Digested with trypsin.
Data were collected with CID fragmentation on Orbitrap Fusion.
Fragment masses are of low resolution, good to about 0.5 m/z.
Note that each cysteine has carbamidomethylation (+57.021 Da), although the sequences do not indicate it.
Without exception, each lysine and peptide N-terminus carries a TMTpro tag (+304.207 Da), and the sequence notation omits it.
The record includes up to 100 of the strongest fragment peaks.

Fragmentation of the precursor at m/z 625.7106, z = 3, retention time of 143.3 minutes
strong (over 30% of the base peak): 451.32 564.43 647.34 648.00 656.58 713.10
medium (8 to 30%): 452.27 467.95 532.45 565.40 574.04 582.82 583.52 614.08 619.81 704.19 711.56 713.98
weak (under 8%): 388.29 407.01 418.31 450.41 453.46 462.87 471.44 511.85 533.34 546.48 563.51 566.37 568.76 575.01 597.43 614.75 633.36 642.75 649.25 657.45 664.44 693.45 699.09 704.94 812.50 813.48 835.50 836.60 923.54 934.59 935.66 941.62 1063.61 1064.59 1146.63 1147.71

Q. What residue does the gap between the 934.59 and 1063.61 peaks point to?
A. The gap comes to 129.02. The residue that fits is glutamate (E), residue mass 129.04.

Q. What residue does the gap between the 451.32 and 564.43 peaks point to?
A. gap=113.11; residue=leucine or isoleucine (L/I); residue mass=113.08

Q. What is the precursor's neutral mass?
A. Neutral mass = 3 × (m/z − 1.00728) = 1874.110 Da.

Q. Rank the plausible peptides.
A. VFLGNVETFIK
Chance of being right: 0.99

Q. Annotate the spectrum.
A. 451.32 -> y1 +K | 564.43 -> y2 +I | 711.56 -> y3 +F | 812.50 -> y4 +T | 407.01 -> y4²⁺ | 941.62 -> y5 +E | 835.50 -> b5 | 934.59 -> b6 +V | 467.95 -> b6²⁺ | 1063.61 -> b7 +E | 532.45 -> b7²⁺ | 582.82 -> b8²⁺ +T | 656.58 -> b9²⁺ +F | 713.10 -> b10²⁺ +I | 1146.63 -> b8-H2O | 574.04 -> b8-H2O²⁺ | 647.34 -> b9-H2O²⁺ | 704.19 -> b10-H2O²⁺ | 619.81 -> parent-H2O³⁺ | 452.27 -> y1 isotope | 565.40 -> y2 isotope | 813.48 -> y4 isotope | 836.60 -> b5 isotope | 935.66 -> b6 isotope | 1064.59 -> b7 isotope | 1147.71 -> b8-H2O isotope

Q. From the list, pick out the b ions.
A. b5, b6, b7, b8, b9 and b10.

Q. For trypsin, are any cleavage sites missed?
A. No missed cleavages.

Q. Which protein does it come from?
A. Elongator complex protein 1 (ELP1, O95163), residues 762 to 772.